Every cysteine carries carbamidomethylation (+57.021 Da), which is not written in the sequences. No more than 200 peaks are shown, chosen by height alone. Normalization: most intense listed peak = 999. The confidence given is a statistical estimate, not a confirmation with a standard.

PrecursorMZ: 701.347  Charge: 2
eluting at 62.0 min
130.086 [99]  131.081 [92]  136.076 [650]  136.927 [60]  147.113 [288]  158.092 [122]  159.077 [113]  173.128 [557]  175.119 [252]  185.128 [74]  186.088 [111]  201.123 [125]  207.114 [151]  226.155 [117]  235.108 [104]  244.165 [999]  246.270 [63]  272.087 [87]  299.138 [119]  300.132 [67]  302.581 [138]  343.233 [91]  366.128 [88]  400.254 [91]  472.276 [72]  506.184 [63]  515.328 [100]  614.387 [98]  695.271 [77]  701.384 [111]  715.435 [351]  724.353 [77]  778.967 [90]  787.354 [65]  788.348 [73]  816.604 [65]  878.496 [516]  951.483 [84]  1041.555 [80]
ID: ASSDYYTTLGVPK
Confidence: very strong, 99%
Modifications: none; Cleavages seen: 9 of 12; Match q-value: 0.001; Protein: Chaperone protein dnaJ (KK1_003041, A0A151SPS5); Location: 62-74; Measured neutral mass: 1400.679 Da; Order not shown by the fragments: A1-S2, S3-D4, T8-L9
Peak annotations: 244.17: y2; 136.08: Y immonium; 878.50: y8; 715.44: y7; 147.11: y1; 226.16: y2-H2O; 159.08: b2; 130.09: y1-NH3; 614.39: y6; 131.08: a2; 343.23: y3; 400.25: y4; 366.13: SDY internal; 1041.56: y9; 506.18: b5-H2O

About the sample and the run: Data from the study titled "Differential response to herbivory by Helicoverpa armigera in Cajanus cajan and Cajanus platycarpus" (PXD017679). The sample comes from Cajanus cajan. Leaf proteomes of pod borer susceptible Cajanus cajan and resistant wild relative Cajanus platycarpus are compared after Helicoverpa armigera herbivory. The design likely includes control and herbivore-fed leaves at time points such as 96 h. Sample conditions: material: leaf. Digestion: trypsin. Acquired on Q Exactive HF.